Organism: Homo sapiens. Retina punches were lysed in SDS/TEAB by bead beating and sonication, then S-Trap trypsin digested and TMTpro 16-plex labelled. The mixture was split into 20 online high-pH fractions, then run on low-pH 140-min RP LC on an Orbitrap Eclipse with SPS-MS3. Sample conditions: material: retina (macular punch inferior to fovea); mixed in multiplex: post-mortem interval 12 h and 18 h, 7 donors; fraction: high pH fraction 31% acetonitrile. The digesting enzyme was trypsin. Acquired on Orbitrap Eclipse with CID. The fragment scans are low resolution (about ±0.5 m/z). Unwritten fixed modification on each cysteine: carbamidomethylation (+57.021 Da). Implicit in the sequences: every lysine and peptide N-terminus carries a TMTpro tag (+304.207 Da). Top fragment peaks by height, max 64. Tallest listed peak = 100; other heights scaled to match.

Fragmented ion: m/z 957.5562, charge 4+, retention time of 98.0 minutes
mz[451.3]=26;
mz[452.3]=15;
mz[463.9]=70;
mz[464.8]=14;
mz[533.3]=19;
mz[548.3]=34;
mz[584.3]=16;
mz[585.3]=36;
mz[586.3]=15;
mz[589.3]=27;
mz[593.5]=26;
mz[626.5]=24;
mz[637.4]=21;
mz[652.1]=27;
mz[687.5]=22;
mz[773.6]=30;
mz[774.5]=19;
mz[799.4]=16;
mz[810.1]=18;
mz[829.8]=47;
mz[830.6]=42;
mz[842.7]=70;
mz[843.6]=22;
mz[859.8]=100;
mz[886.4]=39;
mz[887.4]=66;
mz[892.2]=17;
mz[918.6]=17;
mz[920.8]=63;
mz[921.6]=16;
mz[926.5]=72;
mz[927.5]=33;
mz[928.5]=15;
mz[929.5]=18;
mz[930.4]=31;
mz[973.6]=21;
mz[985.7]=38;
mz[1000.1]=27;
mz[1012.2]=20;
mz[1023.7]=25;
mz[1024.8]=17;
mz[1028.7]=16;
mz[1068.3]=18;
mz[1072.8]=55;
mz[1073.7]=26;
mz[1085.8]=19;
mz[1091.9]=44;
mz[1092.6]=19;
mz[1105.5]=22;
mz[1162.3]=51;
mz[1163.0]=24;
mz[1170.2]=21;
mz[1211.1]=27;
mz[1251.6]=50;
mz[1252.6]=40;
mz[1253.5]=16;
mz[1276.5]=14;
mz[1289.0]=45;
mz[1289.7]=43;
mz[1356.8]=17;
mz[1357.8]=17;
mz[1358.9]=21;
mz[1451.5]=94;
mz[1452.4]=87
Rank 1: LQAAATLTEVAN[+0.9840]GIESLGVKPDLPPPPSK
Match confidence: fair, 80%
Not ruled out: other [speculative, 20%]
Neutral mass: 3826.196 Da
What each peak is:
451.3 y1
463.9 y6^2
589.3 a3
626.5 y9^2
829.8 b14^2 or y5
842.7 y19^3 or y10^2
892.2 y11^2
918.6 y21^3
920.8 y12^2
926.5 y6
927.5 y6 M+1
973.6 b7
985.7 b17-H2O^2
1072.8 b19^2
1170.2 y17^2
1251.6 y9
1252.6 y9 M+1
1289.0 b20^2
1356.8 b11-NH3
1357.8 b11-NH3 M+1
1451.5 b23^2